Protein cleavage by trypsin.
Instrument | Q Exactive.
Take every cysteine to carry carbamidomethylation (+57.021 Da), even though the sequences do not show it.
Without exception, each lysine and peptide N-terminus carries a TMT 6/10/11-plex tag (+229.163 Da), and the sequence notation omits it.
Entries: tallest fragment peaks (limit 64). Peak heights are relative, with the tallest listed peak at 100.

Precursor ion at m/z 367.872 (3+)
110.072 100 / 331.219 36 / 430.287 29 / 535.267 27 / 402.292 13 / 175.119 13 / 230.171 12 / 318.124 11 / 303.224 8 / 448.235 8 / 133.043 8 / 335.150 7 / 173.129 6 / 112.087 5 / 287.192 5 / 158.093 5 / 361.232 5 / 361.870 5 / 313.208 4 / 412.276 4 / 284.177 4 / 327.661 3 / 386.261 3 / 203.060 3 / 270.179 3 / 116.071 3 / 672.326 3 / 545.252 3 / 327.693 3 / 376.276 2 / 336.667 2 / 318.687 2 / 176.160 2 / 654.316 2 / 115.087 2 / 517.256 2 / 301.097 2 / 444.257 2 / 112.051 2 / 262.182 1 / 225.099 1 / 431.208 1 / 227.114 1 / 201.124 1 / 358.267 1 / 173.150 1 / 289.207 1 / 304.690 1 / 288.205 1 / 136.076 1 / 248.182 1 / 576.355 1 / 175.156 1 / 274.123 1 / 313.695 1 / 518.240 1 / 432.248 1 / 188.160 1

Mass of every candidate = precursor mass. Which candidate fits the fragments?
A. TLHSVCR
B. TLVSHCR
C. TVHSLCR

C, i.e. TVHSLCR. Matched b and y ions stand at 3 for A, 3 for B and 10 for C.

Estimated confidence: 99%
Annotation: [(175.12, "y1 +R"), (335.15, "y2 +C"), (448.24, "y3 +L"), (535.27, "y4 +S"), (672.33, "y5 +H"), (336.67, "y5++"), (331.22, "b1 +T"), (430.29, "b2 +V"), (284.18, "b3++ +H"), (327.69, "b4++ +S"), (158.09, "y1-NH3"), (318.12, "y2-NH3"), (431.21, "y3-NH3"), (517.26, "y4-H2O"), (518.24, "y4-NH3"), (654.32, "y5-H2O"), (327.66, "y5-H2O++"), (412.28, "b2-H2O"), (318.69, "b4-H2O++"), (303.22, "a1"), (402.29, "a2"), (361.87, "parent-H2O+++"), (173.13, "SL-CO internal"), (201.12, "SL internal"), (225.10, "HS internal"), (274.12, "LC internal"), (110.07, "immonium H"), (112.09, "immonium R-NH3"), (133.04, "immonium C(cam)"), (230.17, "cleaved tag")]